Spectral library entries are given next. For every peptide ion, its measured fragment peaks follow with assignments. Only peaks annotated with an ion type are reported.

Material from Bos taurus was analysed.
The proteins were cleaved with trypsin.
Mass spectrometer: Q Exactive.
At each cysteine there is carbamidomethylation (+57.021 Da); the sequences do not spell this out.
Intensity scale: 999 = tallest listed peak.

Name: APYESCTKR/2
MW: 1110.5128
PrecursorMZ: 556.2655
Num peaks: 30
136.076 261 Imm-Y
141.103 486 a2
169.098 406 b2
175.120 198 y1
233.129 266 int. PY-CO
261.124 147 int. PY
265.119 68 int. YE-CO
293.114 63 int. YE
303.215 28 y2
304.167 10 a3
314.151 24 b3-H2O
332.161 92 b3
390.167 101 int. PYE
404.263 39 y3
433.210 25 a4
461.205 91 b4
463.215 14 y7-H2O++
472.220 89 y7++
511.741 35 y8-H2O++
520.747 525 y8++
547.261 33 precursor-H2O++
564.295 106 y4
651.326 515 y5
762.358 34 y6-H2O
780.369 645 y6
925.424 31 y7-H2O
926.413 26 y7-NH3
937.412 12 b8
943.433 999 y7
1040.486 85 y8
Conf.: near certain

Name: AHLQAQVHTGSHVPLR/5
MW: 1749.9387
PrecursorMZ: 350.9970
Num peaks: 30
101.072 44 Imm-Q
110.072 478 Imm-H
175.120 215 y1
181.109 88 a2
193.132 109 y3++
200.104 56 int. QA
209.104 578 b2
209.141 27 int. VH-CO
237.136 63 int. VH
239.115 25 int. HT
251.151 29 int. HL
288.204 62 y2
304.178 50 b3-H2O
311.196 35 y5++
322.189 270 b3
335.187 36 y9+++
367.247 33 y3-H2O
368.210 32 y10+++
368.231 54 y3-NH3
385.257 999 y3
433.748 82 y8++
450.248 70 b4
484.326 152 y4
493.272 67 y9-H2O++
502.277 83 y9++
504.259 26 b5-NH3
521.286 36 b5
551.812 25 y10++
765.440 47 y7
866.488 50 y8
Conf.: near certain

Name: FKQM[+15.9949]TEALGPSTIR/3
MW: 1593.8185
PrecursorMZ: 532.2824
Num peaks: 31
101.072 45 Imm-Q
102.056 56 Imm-E
120.082 235 Imm-F
127.087 98 int. GP-CO
155.082 97 int. GP
157.134 75 int. AL-CO
175.120 129 y1
185.129 39 int. AL
231.099 36 int. TE
276.172 37 b2
287.172 216 y5++
288.204 39 y2
302.136 36 int. TEA
315.683 36 y6++
389.252 97 y3
476.285 369 y4
555.328 30 y5-H2O
556.311 25 y5-NH3
573.338 612 y5
612.349 31 y6-H2O
613.330 33 y6-NH3
630.359 999 y6
652.315 28 b5
743.443 197 y7
781.357 48 b6
788.397 41 b7-CH4SO
814.481 114 y8
834.384 65 b7-H2O
852.395 194 b7
965.479 29 b8
1022.499 30 b9
Conf.: near certain

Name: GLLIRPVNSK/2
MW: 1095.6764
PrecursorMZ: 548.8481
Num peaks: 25
129.103 753 y1-H2O
130.087 321 y1-NH3
143.119 999 a2
147.113 526 y1
171.114 455 b2
216.135 138 y2-H2O
234.146 425 y2
284.198 381 b3
331.163 87 y3-NH3
348.189 208 y3
463.795 173 y8++
544.312 176 y5
553.384 249 b5
683.386 118 y6-NH3
700.413 246 y6
721.511 172 a7
749.506 183 b7
796.469 172 y7-NH3
813.497 468 y7
835.554 81 a8
863.549 483 b8
909.553 121 y8-NH3
922.585 144 a9
926.581 513 y8
950.581 185 b9
Conf.: near certain